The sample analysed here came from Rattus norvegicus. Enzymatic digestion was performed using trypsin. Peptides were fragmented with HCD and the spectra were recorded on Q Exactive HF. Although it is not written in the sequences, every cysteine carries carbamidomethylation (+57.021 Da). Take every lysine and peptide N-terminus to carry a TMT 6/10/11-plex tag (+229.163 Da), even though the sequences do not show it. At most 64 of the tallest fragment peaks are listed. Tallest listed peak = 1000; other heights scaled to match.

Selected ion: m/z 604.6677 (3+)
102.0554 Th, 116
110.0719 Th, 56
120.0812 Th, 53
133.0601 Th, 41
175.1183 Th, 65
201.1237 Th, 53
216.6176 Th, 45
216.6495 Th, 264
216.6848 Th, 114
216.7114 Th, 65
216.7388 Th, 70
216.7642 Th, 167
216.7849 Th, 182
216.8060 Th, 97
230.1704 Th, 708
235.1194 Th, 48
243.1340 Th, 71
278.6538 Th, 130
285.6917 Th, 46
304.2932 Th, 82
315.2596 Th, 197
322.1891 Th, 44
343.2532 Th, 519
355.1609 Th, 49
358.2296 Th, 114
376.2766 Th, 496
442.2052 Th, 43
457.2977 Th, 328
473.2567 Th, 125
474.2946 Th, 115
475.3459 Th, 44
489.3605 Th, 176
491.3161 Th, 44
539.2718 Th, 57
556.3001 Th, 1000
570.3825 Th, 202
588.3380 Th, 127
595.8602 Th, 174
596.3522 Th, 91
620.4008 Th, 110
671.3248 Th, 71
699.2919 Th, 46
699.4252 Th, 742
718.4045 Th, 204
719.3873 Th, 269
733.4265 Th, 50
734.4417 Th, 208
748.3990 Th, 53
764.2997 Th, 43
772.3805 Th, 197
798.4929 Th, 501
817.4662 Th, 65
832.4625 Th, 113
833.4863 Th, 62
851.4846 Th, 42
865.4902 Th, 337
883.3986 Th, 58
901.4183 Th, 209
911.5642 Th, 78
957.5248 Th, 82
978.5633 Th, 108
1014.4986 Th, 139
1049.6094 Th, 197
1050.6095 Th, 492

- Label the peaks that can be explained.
  y1 +R 175.12; y2 +F 322.19; y4 +PH 556.30; y4++ 278.65; y5 +D 671.32; y6 +T 772.38; y7 +E 901.42; y8 +L 1014.50; b1 +Q 358.23; b2 +V 457.30; b3 +I 570.38; b4 +E 699.43; b5 +V 798.49; y4-NH3 539.27; y7-H2O++ 442.21; immonium E 102.06; immonium H 110.07; immonium F 120.08; whole tag 230.17

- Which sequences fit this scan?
  1. QVIEVLETDPHFR - high, 99%

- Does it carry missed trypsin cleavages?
  There are none.